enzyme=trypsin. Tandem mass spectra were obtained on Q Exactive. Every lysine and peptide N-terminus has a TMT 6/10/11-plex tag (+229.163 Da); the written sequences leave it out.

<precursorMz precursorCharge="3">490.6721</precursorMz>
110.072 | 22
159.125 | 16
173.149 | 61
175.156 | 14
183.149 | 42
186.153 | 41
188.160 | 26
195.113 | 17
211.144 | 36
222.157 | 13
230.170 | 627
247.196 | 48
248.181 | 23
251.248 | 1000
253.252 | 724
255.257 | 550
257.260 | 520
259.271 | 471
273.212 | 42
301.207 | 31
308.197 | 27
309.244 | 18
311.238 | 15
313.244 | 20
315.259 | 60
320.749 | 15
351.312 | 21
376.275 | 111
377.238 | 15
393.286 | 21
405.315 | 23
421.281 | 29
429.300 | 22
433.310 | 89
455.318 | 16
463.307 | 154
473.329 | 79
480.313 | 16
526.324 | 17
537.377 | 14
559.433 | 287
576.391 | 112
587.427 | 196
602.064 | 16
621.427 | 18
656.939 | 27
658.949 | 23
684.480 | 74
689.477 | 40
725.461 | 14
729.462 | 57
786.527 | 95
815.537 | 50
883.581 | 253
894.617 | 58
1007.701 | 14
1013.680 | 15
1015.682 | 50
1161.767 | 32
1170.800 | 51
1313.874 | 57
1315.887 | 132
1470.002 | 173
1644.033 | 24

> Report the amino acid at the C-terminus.
The residue is lysine (K).

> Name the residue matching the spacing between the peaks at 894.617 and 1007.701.
A gap of 113.084 fits leucine or isoleucine (L/I), residue mass 113.084.

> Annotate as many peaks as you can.
  376.275 y1 +K
  463.307 y2 +S
  576.391 y3 +I
  689.477 y4 +L
  786.527 y5 +P
  883.581 y6 +P
  587.427 b1 +K
  684.480 b2 +P
  894.617 b4 +PL
  1007.701 b5 +I
  559.433 a1
  1470.002 parent
  308.197 PPL internal
  421.281 PPLI internal
  230.170 cleaved tag

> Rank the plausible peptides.
KPPLISK 99%